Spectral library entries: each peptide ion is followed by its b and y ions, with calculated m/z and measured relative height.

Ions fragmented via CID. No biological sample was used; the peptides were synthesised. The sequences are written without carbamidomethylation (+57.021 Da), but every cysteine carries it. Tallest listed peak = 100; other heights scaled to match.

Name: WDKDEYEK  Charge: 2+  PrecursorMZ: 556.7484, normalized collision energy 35
273.121; I=4 b4++
276.155; I=7 y2
302.114; I=20 b2
337.643; I=1 b5++
342.148; I=1 y5++
406.195; I=49 y6++
419.174; I=1 b6++
430.208; I=5 b3
439.219; I=34 y3
463.709; I=15 y7++
483.696; I=5 b7++
545.235; I=38 b4
568.261; I=42 y4
674.278; I=21 b5
683.288; I=89 y5
811.383; I=100 y6
837.341; I=16 b6
926.410; I=55 y7
966.384; I=46 b7

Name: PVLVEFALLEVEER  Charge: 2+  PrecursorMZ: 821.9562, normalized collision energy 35
304.162; I=14 y2
310.213; I=21 b3
409.281; I=17 b4
433.204; I=28 y3
444.245; I=1 y7++
532.273; I=44 y4
538.324; I=29 b5
553.298; I=1 y9++
617.819; I=10 y10++
661.315; I=100 y5
667.354; I=3 y11++
685.392; I=38 b6
723.896; I=7 y12++
756.429; I=54 b7
773.430; I=3 y13++
774.399; I=92 y6
869.513; I=70 b8
887.483; I=74 y7
958.520; I=57 y8
982.597; I=58 b9
1105.589; I=70 y9
1111.640; I=41 b10
1210.708; I=25 b11
1234.631; I=80 y10
1333.700; I=33 y11
1339.751; I=12 b12
1446.784; I=32 y12
1468.793; I=6 b13
1545.852; I=1 y13

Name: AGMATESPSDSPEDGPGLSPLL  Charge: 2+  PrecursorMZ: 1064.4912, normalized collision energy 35
331.143; I=1 b4
342.239; I=20 y3
429.271; I=40 y4
432.191; I=2 b5
542.355; I=1 y5
561.234; I=15 b6
599.376; I=1 y6
648.266; I=19 b7
696.429; I=15 y7
745.319; I=1 b8
753.451; I=23 y8
832.351; I=6 b9
868.477; I=14 y9
947.378; I=38 b10
997.520; I=3 y10
1034.410; I=61 b11
1094.573; I=65 y11
1131.462; I=2 b12
1181.605; I=37 y12
1260.505; I=15 b13
1296.632; I=6 y13
1375.532; I=26 b14
1383.664; I=1 y14
1432.553; I=14 b15
1480.717; I=48 y15
1529.606; I=1 b16
1567.749; I=49 y16
1586.628; I=3 b17
1696.791; I=5 y17
1699.712; I=100 b18
1786.744; I=84 b19
1797.839; I=7 y18
1868.876; I=1 y19
1883.796; I=1 b20

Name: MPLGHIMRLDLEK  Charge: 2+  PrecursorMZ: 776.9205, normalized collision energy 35
229.101; I=1 b2
276.155; I=6 y2
325.178; I=2 b6++
342.185; I=8 b3
387.229; I=2 y6++
389.239; I=23 y3
399.206; I=4 b4
452.750; I=1 y7++
468.749; I=3 b8++
504.266; I=7 y4
509.292; I=1 y8++
525.291; I=3 b9++
536.265; I=10 b5
577.821; I=10 y9++
582.804; I=23 b10++
606.332; I=20 y10++
617.350; I=10 y5
639.346; I=22 b11++
649.349; I=20 b6
662.874; I=14 y11++
703.868; I=100 b12++
711.400; I=38 y12++
780.390; I=2 b7
904.492; I=23 y7
936.491; I=12 b8
1017.576; I=19 y8
1049.575; I=7 b9
1154.635; I=11 y9
1164.602; I=46 b10
1211.656; I=16 y10
1277.686; I=15 b11
1324.741; I=5 y11
1406.728; I=19 b12
1421.793; I=2 y12

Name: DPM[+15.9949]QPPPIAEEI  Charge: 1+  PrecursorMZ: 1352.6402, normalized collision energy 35
461.224; I=1 y4
488.181; I=1 b4
574.308; I=1 y5
585.234; I=1 b5
671.361; I=3 y6
682.286; I=1 b6
768.414; I=10 y7
779.339; I=1 b7
865.467; I=100 y8
892.423; I=7 b8
963.460; I=9 b9
993.525; I=3 y9
1092.503; I=9 b10
1140.561; I=5 y10
1221.546; I=10 b11
1237.613; I=4 y11

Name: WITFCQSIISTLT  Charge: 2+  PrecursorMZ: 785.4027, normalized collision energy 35
233.150; I=1 y2
300.171; I=43 b2
334.197; I=2 y3
401.218; I=18 b3
421.229; I=24 y4
534.313; I=12 y5
548.287; I=11 b4
647.397; I=12 y6
708.317; I=26 b5
734.429; I=25 y7
836.376; I=25 b6
862.488; I=7 y8
923.408; I=19 b7
1022.519; I=14 y9
1036.492; I=64 b8
1149.576; I=100 b9
1169.587; I=13 y10
1236.608; I=18 b10
1270.635; I=32 y11
1337.656; I=20 b11
1383.719; I=1 y12
1450.740; I=1 b12

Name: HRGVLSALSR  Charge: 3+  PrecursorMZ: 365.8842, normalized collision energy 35
147.587; I=7 b2++
175.119; I=11 y1
176.098; I=6 b3++
188.121; I=5 y3++
223.640; I=5 y4++
225.632; I=28 b4++
262.151; I=46 y2
267.156; I=13 y5++
282.174; I=100 b5++
294.167; I=8 b2
323.698; I=9 y6++
325.690; I=76 b6++
351.189; I=13 b3
361.209; I=1 b7++
373.232; I=2 y7++
375.235; I=86 y3
417.751; I=26 b8++
446.272; I=67 y4
450.257; I=61 b4
461.267; I=8 b9++
479.793; I=10 y9++
533.304; I=98 y5
563.341; I=32 b5
646.388; I=7 y6
650.373; I=5 b6
721.410; I=9 b7
745.457; I=1 y7
802.478; I=1 y8
834.494; I=1 b8

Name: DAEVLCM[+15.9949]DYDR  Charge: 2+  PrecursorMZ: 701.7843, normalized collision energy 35
290.146; I=5 y2
316.114; I=26 b3
358.139; I=1 y5++
415.182; I=29 b4
438.155; I=5 y6++
453.209; I=8 y3
494.697; I=4 y7++
528.266; I=36 b5
544.231; I=14 y8++
568.236; I=18 y4
608.752; I=25 y9++
688.297; I=17 b6
715.272; I=27 y5
835.332; I=11 b7
875.302; I=100 y6
950.359; I=5 b8
988.386; I=85 y7
1087.455; I=29 y8
1113.423; I=8 b9
1216.497; I=5 y9
1228.450; I=6 b10
1287.534; I=1 y10

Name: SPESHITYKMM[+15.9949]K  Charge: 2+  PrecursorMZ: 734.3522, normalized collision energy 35
294.148; I=10 y2
314.135; I=10 b3
326.158; I=1 b6++
401.167; I=6 b4
409.201; I=1 y6++
425.189; I=24 y3
458.214; I=1 b8++
522.261; I=5 b9++
534.272; I=14 y8++
538.226; I=24 b5
553.284; I=23 y4
577.788; I=63 y9++
587.782; I=13 b10++
642.310; I=35 y10++
651.310; I=72 b6
661.299; I=56 b11++
716.347; I=100 y5
752.357; I=19 b7
817.395; I=85 y6
915.421; I=30 b8
930.479; I=44 y7
1043.516; I=22 b9
1067.538; I=25 y8
1154.570; I=26 y9
1174.556; I=13 b10
1283.612; I=5 y10
1321.592; I=5 b11

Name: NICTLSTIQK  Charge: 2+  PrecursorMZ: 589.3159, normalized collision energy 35
228.134; I=19 b2
275.171; I=5 y2
345.213; I=3 y6++
388.165; I=22 b3
388.255; I=22 y3
475.752; I=21 y8++
489.213; I=34 b4
489.303; I=34 y4
532.294; I=14 y9++
576.335; I=29 y5
602.297; I=8 b5
689.329; I=25 b6
689.419; I=25 y6
790.376; I=35 b7
790.467; I=35 y7
903.460; I=7 b8
950.498; I=100 y8
1031.519; I=8 b9
1063.582; I=1 y9

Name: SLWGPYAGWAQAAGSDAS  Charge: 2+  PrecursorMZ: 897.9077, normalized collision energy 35
292.114; I=3 y3
379.146; I=4 y4
387.203; I=19 b3
436.167; I=21 y5
444.224; I=38 b4
507.205; I=15 y6
541.277; I=2 b5
578.242; I=25 y7
704.340; I=33 b6
706.300; I=26 y8
775.377; I=78 b7
777.337; I=52 y9
832.399; I=26 b8
963.417; I=24 y10
1018.478; I=58 b9
1020.438; I=100 y11
1089.515; I=46 b10
1091.475; I=31 y12
1217.574; I=44 b11
1254.539; I=3 y13
1288.611; I=44 b12
1351.591; I=49 y14
1359.648; I=66 b13
1408.613; I=81 y15
1416.670; I=13 b14
1503.702; I=20 b15
1594.692; I=2 y16
1618.729; I=5 b16

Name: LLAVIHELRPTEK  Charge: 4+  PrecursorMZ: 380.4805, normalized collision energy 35
147.113; I=1 y1
189.105; I=1 y3++
227.175; I=25 b2
237.632; I=1 y4++
248.485; I=1 y6+++
276.155; I=1 y2
291.499; I=1 y7+++
298.213; I=1 b3
324.216; I=1 b6++
337.186; I=3 y8+++
372.224; I=14 y6++
374.880; I=1 y9+++
377.203; I=1 y3
388.737; I=1 b7++
397.281; I=1 b4
407.903; I=12 y10+++
415.256; I=1 b11+++
436.745; I=4 y7++
458.270; I=1 b12+++
469.277; I=100 y12+++
474.256; I=1 y4
505.275; I=9 y8++
510.365; I=1 b5
523.329; I=1 b9++
561.817; I=19 y9++
611.351; I=6 y10++
622.380; I=1 b11++
630.357; I=1 y5
646.870; I=2 y11++
647.424; I=2 b6
703.412; I=1 y12++
743.441; I=1 y6
776.466; I=1 b7
872.484; I=1 y7

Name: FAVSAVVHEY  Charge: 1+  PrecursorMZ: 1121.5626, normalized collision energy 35
405.213; I=1 b4
448.183; I=21 y3
476.250; I=4 b5
547.251; I=16 y4
575.319; I=11 b6
646.320; I=7 y5
674.387; I=8 b7
717.357; I=4 y6
804.389; I=10 y7
811.446; I=45 b8
903.457; I=5 y8
940.489; I=100 b9
974.494; I=1 y9